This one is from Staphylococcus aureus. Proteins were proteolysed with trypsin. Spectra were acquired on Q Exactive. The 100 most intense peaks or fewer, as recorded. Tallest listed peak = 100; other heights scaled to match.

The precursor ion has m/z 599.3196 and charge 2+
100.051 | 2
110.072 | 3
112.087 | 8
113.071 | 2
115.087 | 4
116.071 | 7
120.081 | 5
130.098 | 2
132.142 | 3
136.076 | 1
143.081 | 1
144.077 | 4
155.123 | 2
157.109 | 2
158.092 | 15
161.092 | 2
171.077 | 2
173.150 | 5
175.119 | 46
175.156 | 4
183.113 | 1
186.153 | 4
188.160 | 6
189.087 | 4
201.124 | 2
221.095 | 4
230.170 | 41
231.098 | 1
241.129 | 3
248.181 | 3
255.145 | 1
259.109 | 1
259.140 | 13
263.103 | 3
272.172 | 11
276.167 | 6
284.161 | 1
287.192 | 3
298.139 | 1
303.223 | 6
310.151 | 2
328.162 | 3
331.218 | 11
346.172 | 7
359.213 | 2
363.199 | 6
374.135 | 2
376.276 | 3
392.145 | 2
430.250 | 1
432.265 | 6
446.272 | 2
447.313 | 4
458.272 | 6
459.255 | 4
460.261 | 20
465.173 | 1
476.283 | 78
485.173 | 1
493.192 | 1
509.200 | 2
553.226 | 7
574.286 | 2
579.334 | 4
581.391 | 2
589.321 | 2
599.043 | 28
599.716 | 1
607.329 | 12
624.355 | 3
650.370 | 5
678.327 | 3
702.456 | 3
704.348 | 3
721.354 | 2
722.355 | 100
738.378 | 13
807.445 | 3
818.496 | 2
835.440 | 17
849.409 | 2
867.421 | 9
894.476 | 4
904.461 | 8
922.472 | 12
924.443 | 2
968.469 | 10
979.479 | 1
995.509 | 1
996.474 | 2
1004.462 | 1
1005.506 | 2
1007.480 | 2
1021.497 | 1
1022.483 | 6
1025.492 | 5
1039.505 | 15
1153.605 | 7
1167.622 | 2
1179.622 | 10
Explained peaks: 175.119 = y1 +R | 276.167 = y2 +T | 363.199 = y3 +S | 476.283 = y4 +L | 738.378 = y6 +FD | 867.421 = y7 +E | 331.218 = b1 +[TMT6plex]-T | 460.261 = b2 +E | 607.329 = b3 +F | 722.355 = b4 +D | 835.440 = b5 +L | 922.472 = b6 +S | 157.109 = y1-H2O | 158.092 = y1-NH3 | 259.140 = y2-NH3 | 346.172 = y3-NH3 | 458.272 = y4-H2O | 459.255 = y4-NH3 | 574.286 = y5-NH3 | 721.354 = y6-NH3 | 849.409 = y7-H2O | 589.321 = b3-H2O | 704.348 = b4-H2O | 904.461 = b6-H2O | 1005.506 = b7-H2O | 303.223 = a1 | 432.265 = a2 | 579.334 = a3 | 807.445 = a5 | 894.476 = a6 | 161.092 = internal ST-CO | 171.077 = internal ST-H2O | 183.113 = internal LS-H2O | 189.087 = internal ST | 201.124 = internal LS | 263.103 = internal FD | 374.135 = internal EFD-H2O | 392.145 = internal EFD | 112.087 = imm R-NH3 | 120.081 = imm F | 230.170 = cleaved tag
Assignment: [TMT6plex]-TEFDLSTR
How sure: 99%
Mods: a TMT 6/10/11-plex tag on the N-terminus; Chemical formula: C49[13C]4H85N12[15N]O18; Intensity explained: 69%; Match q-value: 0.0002; Protein: GTP cyclohydrolase FolE2 (folE2, Q99W43); Location: 2-9; Species: Staphylococcus aureus; Measured neutral mass: 1196.625 Da